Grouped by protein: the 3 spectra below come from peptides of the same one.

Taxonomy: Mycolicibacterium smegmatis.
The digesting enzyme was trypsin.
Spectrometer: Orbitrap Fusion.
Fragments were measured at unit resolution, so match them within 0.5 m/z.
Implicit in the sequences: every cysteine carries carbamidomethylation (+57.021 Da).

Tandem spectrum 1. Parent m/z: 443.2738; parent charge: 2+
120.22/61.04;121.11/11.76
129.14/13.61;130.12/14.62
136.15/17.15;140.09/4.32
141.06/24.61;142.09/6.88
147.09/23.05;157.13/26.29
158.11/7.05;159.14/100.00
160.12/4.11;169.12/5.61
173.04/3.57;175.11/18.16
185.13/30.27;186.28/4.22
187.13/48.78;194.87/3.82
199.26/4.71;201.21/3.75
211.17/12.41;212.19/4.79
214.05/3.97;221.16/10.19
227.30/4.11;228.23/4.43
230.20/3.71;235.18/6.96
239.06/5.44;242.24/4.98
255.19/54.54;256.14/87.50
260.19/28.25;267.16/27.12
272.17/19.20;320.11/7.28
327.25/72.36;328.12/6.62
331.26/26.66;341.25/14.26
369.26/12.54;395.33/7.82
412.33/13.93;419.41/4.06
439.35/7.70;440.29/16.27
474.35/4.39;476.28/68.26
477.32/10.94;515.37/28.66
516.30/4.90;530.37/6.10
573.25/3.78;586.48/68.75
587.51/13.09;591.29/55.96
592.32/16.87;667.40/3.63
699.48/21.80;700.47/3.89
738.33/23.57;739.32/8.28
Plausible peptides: {"DALAALAIK": "very high, 99%"}
Annotation:
ion	m/z
y1 +K	147.09
y2 +I	260.19
y3 +A	331.26
y5 +AL	515.37
y6 +A	586.48
y7 +L	699.48
b2 +DA	187.13
y1-18	129.14
y1-17	130.12
y2-18	242.24
b2-18	169.12
a2	159.14
a3	272.17
y5+i	516.30
y6+i	587.51
y7+i	700.47

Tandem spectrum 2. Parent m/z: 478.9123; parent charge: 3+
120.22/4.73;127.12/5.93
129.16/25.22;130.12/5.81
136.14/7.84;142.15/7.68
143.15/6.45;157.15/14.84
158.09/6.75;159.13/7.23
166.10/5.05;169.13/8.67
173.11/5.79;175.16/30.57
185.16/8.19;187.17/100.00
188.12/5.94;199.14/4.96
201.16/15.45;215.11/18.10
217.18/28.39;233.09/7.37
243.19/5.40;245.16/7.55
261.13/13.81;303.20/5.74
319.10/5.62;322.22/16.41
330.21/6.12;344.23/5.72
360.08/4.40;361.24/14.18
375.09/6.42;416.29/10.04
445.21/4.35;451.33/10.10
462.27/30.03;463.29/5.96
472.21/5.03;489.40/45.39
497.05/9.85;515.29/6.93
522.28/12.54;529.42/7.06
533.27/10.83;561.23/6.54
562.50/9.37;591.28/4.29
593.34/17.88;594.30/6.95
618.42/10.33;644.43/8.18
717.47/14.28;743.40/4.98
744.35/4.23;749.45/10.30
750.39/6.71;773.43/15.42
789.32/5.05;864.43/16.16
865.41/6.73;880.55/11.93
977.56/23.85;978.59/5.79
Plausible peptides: {"DVDLKDGVAAEFR": "very high, 99%"}
Annotation:
ion	m/z
y1 +R	175.16
y2 +F	322.22
y3 +E	451.33
y4 +A	522.28
y5 +A	593.34
y7 +GV	749.45
y8 +D	864.43
y9^2 +K	497.05
b2 +DV	215.11
b3 +D	330.21
b7	743.40
y1-18	157.15
a2	187.17
F immonium	120.22
y5+i	594.30
y8+i	865.41

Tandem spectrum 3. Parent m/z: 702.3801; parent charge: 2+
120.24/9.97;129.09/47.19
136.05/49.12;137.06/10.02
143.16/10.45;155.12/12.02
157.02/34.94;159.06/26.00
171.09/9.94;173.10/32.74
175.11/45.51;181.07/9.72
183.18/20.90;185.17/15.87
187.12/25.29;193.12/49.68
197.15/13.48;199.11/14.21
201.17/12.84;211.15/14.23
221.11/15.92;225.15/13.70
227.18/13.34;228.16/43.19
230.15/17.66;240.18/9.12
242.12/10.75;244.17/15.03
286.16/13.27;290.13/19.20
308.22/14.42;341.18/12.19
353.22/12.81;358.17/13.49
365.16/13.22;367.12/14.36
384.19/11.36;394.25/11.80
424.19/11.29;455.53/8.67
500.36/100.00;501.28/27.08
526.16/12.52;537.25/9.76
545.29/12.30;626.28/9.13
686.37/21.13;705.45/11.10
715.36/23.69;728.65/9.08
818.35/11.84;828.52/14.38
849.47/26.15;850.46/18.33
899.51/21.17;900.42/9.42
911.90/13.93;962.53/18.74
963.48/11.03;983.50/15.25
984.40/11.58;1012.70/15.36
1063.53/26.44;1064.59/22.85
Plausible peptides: {"GVALTLYADPLDR": "very high, 99%"}
Annotation:
ion	m/z
y1 +R	175.11
y2 +D	290.13
y4 +PL	500.36
y6 +AD	686.37
y7 +Y	849.47
y8 +L	962.53
y9 +T	1063.53
b2 +GV	157.02
b3 +A	228.16
b4 +L	341.18
b5-18	424.19
b10-18	983.50
a2	129.09
Y immonium	136.05
y4+i	501.28
y7+i	850.46
y8+i	963.48
b10-18+i	984.40

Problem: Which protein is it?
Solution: Uncharacterized protein (MSMEI_1229, I7F7Z3).

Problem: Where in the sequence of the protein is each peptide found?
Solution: DVDLKDGVAAEFR (265-277), GVALTLYADPLDR (408-420), DALAALAIK (482-490).

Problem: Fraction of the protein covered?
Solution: Out of 512 residues, 35; that is 7%.